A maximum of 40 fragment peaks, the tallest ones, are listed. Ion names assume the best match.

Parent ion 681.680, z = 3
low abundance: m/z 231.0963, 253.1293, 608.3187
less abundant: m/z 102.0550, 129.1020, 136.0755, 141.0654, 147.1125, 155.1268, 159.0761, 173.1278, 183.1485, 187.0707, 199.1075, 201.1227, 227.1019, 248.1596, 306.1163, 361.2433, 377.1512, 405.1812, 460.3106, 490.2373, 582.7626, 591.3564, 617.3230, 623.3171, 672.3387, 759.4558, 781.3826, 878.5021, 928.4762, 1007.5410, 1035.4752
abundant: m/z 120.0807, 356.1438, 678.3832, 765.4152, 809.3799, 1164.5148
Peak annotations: 102.0550 Imm-E | 120.0807 Imm-F | 129.1020 y(1)-H2O | 136.0755 Imm-Y | 147.1125 y(1) | 159.0761 a(2) | 173.1278 int IS-CO | 187.0707 b(2) | 199.1075 int PE-CO | 201.1227 int IS | 227.1019 int PE | 248.1596 y(2) | 356.1438 int PEE | 361.2433 y(3) | 405.1812 int SSMV | 460.3106 y(4) | 591.3564 y(5) | 608.3187 y(11)-H2O(2+) | 617.3230 y(11)(2+) | 678.3832 y(6) | 765.4152 y(7) | 878.5021 y(8) | 1007.5410 y(9)
Match: GENKAFYPEEISSMVLTK, 0.90
Elemental formula: C91H143N21O30S | Calculated monoisotopic mass: 2042.0030 Da | Matched intensity: 62% | Bonds covered: 11 of 17 | Taxon: Homo sapiens | Order not fixed by the main ion series: G1-E2, N3-Y7, P8-E9

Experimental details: The biological source of the sample is Homo sapiens. Proteins were cut into peptides with trypsin. Precursors were fragmented using HCD.